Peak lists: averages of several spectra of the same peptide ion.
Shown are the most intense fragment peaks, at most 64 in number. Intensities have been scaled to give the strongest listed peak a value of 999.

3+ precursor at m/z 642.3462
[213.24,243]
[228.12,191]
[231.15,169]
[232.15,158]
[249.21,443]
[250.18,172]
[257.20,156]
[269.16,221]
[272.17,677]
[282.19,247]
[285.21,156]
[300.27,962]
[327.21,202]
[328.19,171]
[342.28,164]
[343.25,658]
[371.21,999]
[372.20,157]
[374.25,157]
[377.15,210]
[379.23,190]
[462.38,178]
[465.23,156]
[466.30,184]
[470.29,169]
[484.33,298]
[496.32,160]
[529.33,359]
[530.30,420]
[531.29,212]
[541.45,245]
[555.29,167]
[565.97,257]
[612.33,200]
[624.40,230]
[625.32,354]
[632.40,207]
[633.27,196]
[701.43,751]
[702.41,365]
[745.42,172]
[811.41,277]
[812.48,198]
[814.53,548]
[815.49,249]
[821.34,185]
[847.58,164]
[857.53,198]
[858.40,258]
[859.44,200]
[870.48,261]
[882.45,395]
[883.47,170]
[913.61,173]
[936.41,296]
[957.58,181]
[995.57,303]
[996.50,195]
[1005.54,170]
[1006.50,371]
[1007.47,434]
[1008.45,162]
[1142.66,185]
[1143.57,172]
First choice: IVGGGIANTFIAAQGHDVGK 90%
Modifications: none; Calculated monoisotopic mass: 1924.0167 Da; Intensity explained: 13%; Cleavages seen: 8 of 19; Organism: Escherichia coli; Order not shown by the fragments: I1-V2, G5-T9, A13-Q14, H16-K20
What each peak is:
y9	882.45
y10	995.57
y8	811.41
b2	213.24
b4	327.21
y6	612.33
y10 isotope	996.50
y11	1142.66
y9 isotope	883.47
y5	555.29

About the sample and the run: The specimen is from Escherichia coli. Fragmented by HCD. MS2 resolution: low (0.5 m/z tolerance).